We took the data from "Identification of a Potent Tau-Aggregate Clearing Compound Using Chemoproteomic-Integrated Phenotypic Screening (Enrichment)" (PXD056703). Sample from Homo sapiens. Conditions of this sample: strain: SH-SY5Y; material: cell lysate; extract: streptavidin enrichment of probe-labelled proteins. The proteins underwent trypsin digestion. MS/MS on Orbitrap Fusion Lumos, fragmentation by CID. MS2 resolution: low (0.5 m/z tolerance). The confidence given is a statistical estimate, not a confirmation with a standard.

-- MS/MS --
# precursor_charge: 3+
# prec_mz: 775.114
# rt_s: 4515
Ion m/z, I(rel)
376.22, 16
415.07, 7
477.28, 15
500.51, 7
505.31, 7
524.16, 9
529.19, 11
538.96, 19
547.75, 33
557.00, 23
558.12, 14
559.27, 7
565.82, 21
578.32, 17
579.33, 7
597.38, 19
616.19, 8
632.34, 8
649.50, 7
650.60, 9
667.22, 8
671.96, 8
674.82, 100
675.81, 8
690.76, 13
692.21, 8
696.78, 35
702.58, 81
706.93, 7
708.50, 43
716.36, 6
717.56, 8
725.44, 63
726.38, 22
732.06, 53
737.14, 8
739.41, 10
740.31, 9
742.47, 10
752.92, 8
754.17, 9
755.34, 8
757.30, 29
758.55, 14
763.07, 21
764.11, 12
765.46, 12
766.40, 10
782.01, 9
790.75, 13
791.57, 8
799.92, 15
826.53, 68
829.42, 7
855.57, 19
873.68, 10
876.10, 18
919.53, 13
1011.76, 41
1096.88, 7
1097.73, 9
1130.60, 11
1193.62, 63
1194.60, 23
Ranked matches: {"LSTPSSVTK[TMT6plex]PANSVFTTK[TMT6plex]": "99%"}
Formula: C98[13C]8H177N23[15N]2O32
Calculated monoisotopic mass: 2322.3201 Da
Share of listed intensity explained: 50%
Bonds covered: 11 of 17
Precursor neutral mass: 2322.320 Da
What each peak is: 376.22 y1+, 477.28 y2+, 557.00 b9-H2O++, 565.82 b9++, 578.32 y3+, 579.33 y3+ 13C, 597.38 y9++, 674.82 y15+++, 706.93 b12++, 708.50 y16+++, 725.44 y4+, 726.38 y4+ 13C, 799.92 b14++, 826.53 y11++, 873.68 b15++, 876.10 y12++, 919.53 y13++, 1011.76 y15++, 1130.60 b9+, 1193.62 y9+, 1194.60 y9+ 13C